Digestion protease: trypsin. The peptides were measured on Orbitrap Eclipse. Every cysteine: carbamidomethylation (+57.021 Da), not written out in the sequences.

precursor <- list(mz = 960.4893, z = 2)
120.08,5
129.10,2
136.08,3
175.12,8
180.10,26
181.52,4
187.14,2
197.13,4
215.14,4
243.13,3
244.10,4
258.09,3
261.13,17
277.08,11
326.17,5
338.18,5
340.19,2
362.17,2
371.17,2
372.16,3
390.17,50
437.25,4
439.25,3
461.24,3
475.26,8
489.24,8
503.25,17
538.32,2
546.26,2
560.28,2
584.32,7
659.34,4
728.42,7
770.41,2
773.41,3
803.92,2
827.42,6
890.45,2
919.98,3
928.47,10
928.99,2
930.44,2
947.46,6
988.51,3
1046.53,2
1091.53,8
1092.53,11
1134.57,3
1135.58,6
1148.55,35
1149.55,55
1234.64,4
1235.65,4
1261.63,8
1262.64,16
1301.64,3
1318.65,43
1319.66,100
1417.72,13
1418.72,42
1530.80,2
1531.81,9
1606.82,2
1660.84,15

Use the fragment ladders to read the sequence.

For the precursor at m/z 960.4893 in charge state 2+, the neutral mass is 1918.964 Da.

y-ion series, C-terminus onward, starting at 19.018 (water plus a proton):
y1 175.12: +156.10 = R
y2 338.18: +163.06 = Y
y3 437.25: +99.07 = V
y4 584.32: +147.07 = F
y5 770.41: +186.09 = W
y6 827.42: +57.01 = G
y7 928.47: +101.05 = T
y8 1091.53: +163.06 = Y
y9 1148.55: +57.02 = G
y10 1261.63: +113.08 = L/I
y11 1318.65: +57.02 = G
y12 1417.72: +99.07 = V
y13 1530.80: +113.08 = L/I
Subtract the last y ion from the whole peptide (MH+): 389.17 = a gap that this step does not resolve

We read the b series from the N-terminus, starting from a proton (1.007):
b2 261.13: +260.12 = a mass that would fit L/I + M(+15.99), or P + Y
b3 390.17: +129.04 = E
b4 503.25: +113.08 = L/I
b ion 659.34: +156.09 = a mass that would fit R, or G + V

These steps get as far as <gap 260.12>ELVGLGYTGWFVYR, leaving the gaps open. L = Leu or Ile.

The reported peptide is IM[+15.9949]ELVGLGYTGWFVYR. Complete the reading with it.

260.12: IM[+15.9949], 260.119 by calculation
Total: 1918.965 Da calculated, 1918.964 Da from the precursor.

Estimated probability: 99%
Assignments: 390.17 [b3] | 1318.65 [y11] | 1148.55 [y9] | 503.25 [b4] | 261.13 [b2] | 1417.72 [y12] | 928.47 [y7] | 1261.63 [y10] | 1091.53 [y8] | 489.24 [internal M[+15.9949]ELV] | 475.26 [a4] | 175.12 [y1] | 584.32 [y4] | 827.42 [y6] | 326.17 [b3-CH4SO] | 338.18 [y2] | 120.08 [F immonium] | 197.13 [b2-CH4SO] | 659.34 [b6] | 437.25 [y3] | 439.25 [b4-CH4SO] | 372.16 [b3-H2O] | 136.08 [Y immonium] | 1301.64 [y11-NH3] | 362.17 [a3] | 770.41 [y5] | 1530.80 [y13] | 538.32 [b5-CH4SO]